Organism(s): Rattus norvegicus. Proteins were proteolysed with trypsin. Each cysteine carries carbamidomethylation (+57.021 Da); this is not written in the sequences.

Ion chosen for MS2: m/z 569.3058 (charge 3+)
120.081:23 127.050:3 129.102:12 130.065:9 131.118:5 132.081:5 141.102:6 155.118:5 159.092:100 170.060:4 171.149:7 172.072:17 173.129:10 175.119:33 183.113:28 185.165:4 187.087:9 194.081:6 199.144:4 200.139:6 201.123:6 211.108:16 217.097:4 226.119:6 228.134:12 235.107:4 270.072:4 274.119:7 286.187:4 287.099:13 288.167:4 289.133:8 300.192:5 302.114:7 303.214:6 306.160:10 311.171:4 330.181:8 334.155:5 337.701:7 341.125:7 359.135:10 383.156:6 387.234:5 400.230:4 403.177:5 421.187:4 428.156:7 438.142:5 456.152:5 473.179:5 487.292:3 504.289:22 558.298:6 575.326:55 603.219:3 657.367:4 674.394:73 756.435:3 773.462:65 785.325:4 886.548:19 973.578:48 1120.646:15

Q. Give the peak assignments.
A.
175.119	y1 +R
303.214	y2 +K
504.289	y4 +SN
575.326	y5 +A
288.167	y5²⁺
674.394	y6 +V
337.701	y6²⁺
773.462	y7 +V
387.234	y7²⁺
886.548	y8 +I
973.578	y9 +S
487.292	y9²⁺
1120.646	y10 +F
228.134	b2 +LN
286.187	y2-NH3
400.230	y3-NH3
558.298	y5-NH3
657.367	y6-NH3
756.435	y7-NH3
211.108	b2-NH3
383.156	b4-NH3
200.139	a2
171.149	internal-VV-CO
172.072	internal-NG
173.129	internal-SI-CO
183.113	internal-SI-H2O
199.144	internal-VV
201.123	internal-SI
217.097	internal-FS-H2O
235.107	internal-FS
274.119	internal-DW-CO
287.099	internal-NGD
300.192	internal-SIV
302.114	internal-DW
306.160	internal-WF-CO
334.155	internal-WF
359.135	internal-GDW
403.177	internal-WFS-H2O
421.187	internal-WFS
473.179	internal-NGDW
120.081	imm. F
159.092	imm. W

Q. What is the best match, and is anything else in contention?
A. LNGDWFSIVVASNKR (confident, 99%)

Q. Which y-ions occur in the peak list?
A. y1, y2, y4, y5, y6, y7, y8, y9 and y10.